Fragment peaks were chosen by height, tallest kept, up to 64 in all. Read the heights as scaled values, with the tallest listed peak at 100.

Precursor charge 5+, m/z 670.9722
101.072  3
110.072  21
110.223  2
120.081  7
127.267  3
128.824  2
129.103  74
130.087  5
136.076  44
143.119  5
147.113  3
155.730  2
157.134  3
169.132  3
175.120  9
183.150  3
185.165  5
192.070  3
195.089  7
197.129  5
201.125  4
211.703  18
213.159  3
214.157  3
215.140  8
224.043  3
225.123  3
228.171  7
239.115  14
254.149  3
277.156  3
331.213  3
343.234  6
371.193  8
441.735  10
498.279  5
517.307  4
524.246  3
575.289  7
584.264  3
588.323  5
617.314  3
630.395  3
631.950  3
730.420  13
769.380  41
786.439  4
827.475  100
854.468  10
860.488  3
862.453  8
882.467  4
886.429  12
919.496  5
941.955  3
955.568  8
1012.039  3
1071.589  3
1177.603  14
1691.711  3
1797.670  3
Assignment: [-17.0265]-QLVNHGHILVDGSRVDIPSYLVKPGQTIGVR (confidence 90%)
PTMs: cyclisation to pyroglutamate on the N-terminus
Molecular formula: C150H244N44O43
Calculated monoisotopic mass: 3349.8259 Da
Precursor mass error: -0.4 ppm
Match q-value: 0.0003
Protein: Small ribosomal subunit protein uS4 (rpsD, P21466)
Location: 112-142
Taxon: Bacillus subtilis
Observed mass: 3349.825 Da
Stretches of unproven order: Q1-L2, V3-H5, G6-H7, V10-D11, G12-D16, I17-V22, G25-I28, G29-V30
Fragment annotation:
101.072  3 = immonium Q
110.072  21 = immonium H
110.223  2 = unassigned
120.081  7 = unassigned
127.267  3 = unassigned
128.824  2 = unassigned
129.103  74 = unassigned
130.087  5 = unassigned
136.076  44 = immonium Y
143.119  5 = unassigned
147.113  3 = unassigned
155.730  2 = unassigned
157.134  3 = unassigned
169.132  3 = unassigned
175.120  9 = y1
183.150  3 = unassigned
185.165  5 = internal LV-28
192.070  3 = unassigned
195.089  7 = internal HG
197.129  5 = a2
201.125  4 = unassigned
211.703  18 = unassigned
213.159  3 = internal LV
214.157  3 = unassigned
215.140  8 = internal TI
224.043  3 = unassigned
225.123  3 = b2
228.171  7 = internal VK
239.115  14 = unassigned
254.149  3 = unassigned
277.156  3 = internal YL
331.213  3 = y3
343.234  6 = unassigned
371.193  8 = unassigned
441.735  10 = b8^2
498.279  5 = b9^2
517.307  4 = unassigned
524.246  3 = unassigned
575.289  7 = b5
584.264  3 = unassigned
588.323  5 = unassigned
617.314  3 = unassigned
630.395  3 = unassigned
631.950  3 = unassigned
730.420  13 = y7
769.380  41 = b7
786.439  4 = unassigned
827.475  100 = y8
854.468  10 = a8
860.488  3 = unassigned
862.453  8 = b16^2
882.467  4 = b8
886.429  12 = unassigned
919.496  5 = unassigned
941.955  3 = unassigned
955.568  8 = y9
1012.039  3 = unassigned
1071.589  3 = y20^2
1177.603  14 = unassigned
1691.711  3 = unassigned
1797.670  3 = unassigned

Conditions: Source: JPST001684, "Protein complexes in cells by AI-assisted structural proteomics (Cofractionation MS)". Sample from Bacillus subtilis subsp. subtilis str. 168. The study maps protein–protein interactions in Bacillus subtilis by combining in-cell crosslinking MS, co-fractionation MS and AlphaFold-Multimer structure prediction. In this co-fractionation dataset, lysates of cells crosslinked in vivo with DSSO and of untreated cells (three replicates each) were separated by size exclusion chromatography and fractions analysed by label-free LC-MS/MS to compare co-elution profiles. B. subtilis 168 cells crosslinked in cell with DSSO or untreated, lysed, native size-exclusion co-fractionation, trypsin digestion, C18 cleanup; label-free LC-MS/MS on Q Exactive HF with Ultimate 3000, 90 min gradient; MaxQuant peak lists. Sample conditions: strain: 168. The protein sample was treated with trypsin for digestion.